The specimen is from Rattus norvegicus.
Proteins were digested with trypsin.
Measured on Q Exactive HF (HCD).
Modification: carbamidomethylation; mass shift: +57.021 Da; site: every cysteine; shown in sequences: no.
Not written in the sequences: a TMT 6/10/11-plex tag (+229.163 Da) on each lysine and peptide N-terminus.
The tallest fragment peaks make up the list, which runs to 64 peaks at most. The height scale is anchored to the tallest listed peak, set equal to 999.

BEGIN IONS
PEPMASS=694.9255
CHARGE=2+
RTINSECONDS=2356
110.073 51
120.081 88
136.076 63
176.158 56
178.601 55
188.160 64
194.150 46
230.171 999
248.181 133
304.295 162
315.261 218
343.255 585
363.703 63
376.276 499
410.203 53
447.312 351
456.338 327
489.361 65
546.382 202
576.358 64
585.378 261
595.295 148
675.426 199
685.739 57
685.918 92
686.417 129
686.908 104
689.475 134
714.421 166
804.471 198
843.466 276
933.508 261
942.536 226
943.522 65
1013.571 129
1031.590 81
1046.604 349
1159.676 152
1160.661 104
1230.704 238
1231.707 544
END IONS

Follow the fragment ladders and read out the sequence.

In neutral form, the 2+ precursor at m/z 694.9255 has a mass of 1387.836 Da.

y ions read from the C-terminal end; the starting point is water plus a proton (19.018):
y1 376.276: +357.258 = K(+229.16)
y2 447.312: +71.036 = A
y3 546.382: +99.070 = V
y4 675.426: +129.044 = E
y5 804.471: +129.045 = E
y6 933.508: +129.037 = E
MH+ minus the last y ion: 455.34 = possibly L/I + L/I, after taking off the terminal +229.16

b series | from N-terminus | start H+ (1.007):
b1 343.255: +342.248 = L/I with the terminal +229.16
b2 456.338: +113.083 = L/I
b3 585.378: +129.040 = E
b4 714.421: +129.043 = E
b5 843.466: +129.045 = E
b6 942.536: +99.070 = V
b7 1013.571: +71.035 = A
Going from the last b ion to the whole peptide (MH+ minus water): 357.26 = K(+229.16)

It matches LLEEEVAK, which is 1387.833 Da by calculation. Note that the steps do not separate L from I.

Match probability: 0.99
Fragment matches: y1+ (376.276), y2+ (447.312), y3+ (546.382), y4+ (675.426), y5+ (804.471), y6+ (933.508), b1+ (343.255), b2+ (456.338), b3+ (585.378), b4+ (714.421), b5+ (843.466), b6+ (942.536), b7+ (1013.571), a1+ (315.261), precursor-H2O++ (685.918), precursor-NH3++ (686.417), whole tag (230.171)